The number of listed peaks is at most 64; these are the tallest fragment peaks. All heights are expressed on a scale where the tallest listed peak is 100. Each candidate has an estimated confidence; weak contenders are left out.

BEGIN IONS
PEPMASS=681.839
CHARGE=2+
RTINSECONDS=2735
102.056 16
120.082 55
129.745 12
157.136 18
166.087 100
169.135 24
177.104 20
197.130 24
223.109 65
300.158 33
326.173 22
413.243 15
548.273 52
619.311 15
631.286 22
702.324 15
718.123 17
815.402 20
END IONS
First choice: ALDLMEAAPVEGF
Probability: 0.99
Molecular formula: C61H95N13O20S; Backbone bonds with an ion: 6 of 12; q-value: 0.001; Measured neutral mass: 1361.663 Da; Order taken from the database: A1-D3, M5-A7, P9-E11
Peak assignments: 102.06: imm E | 120.08: imm F | 157.14: a2 | 166.09: y1 | 169.14: internal PV-28 | 197.13: internal PV | 223.11: y2 | 300.16: b3 | 326.17: internal PVE | 413.24: b4 | 548.27: y5 | 619.31: y6 | 815.40: b8

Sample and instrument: Sample species: Desulfofundulus sp. TPOSR. The sample: strain: TPOSR (DSM 110707); genome: GCF_011393055.1; material: cells; treatment: methanol (20 mM) as electron donor; time: mid-exponential phase. Protease: trypsin. Fragment spectra were generated by HCD and measured on Orbitrap Exploris 480.